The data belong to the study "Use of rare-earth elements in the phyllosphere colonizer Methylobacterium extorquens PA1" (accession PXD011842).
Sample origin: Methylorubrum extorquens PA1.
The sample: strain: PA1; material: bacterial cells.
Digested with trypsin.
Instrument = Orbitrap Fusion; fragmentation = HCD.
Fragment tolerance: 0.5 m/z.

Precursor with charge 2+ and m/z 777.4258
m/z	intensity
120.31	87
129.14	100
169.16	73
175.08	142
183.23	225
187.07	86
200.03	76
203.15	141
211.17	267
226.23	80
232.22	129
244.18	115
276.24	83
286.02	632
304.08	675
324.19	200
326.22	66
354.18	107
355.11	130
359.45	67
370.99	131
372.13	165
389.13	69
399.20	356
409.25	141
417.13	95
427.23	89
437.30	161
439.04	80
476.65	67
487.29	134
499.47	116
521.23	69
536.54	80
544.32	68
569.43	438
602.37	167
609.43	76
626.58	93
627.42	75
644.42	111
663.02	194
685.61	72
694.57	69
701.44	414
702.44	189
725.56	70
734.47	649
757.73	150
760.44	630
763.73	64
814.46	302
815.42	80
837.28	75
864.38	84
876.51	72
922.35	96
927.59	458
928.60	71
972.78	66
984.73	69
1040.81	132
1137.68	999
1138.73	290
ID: SDTLPILIVDDQPK, probability 99%
Chemical formula: C69H116N16O24
Mass error: +1.4 ppm
Intensity explained: 50%
Cleavages seen: 10 of 13
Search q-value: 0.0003
Protein match: Response regulator (BK022_16090, A0A1S1P436)
Measured neutral mass: 1552.837 Da
Order not shown by the fragments: S1-D2, P5-I6, P13-K14
What each peak is:
* 129.14 = y1-H2O
* 175.08 = a2
* 203.15 = b2
* 226.23 = y2-H2O
* 244.18 = y2
* 276.24 = a3
* 304.08 = b3
* 354.18 = y3-H2O
* 372.13 = y3
* 389.13 = a4
* 399.20 = b4-H2O
* 417.13 = b4
* 487.29 = y4
* 569.43 = y10 2+
* 602.37 = y5
* 609.43 = b6-H2O
* 627.42 = b6
* 701.44 = y6
* 702.44 = y6 iso1
* 814.46 = y7
* 815.42 = y7 iso1
* 927.59 = y8
* 928.60 = y8 iso1
* 1137.68 = y10
* 1138.73 = y10 iso1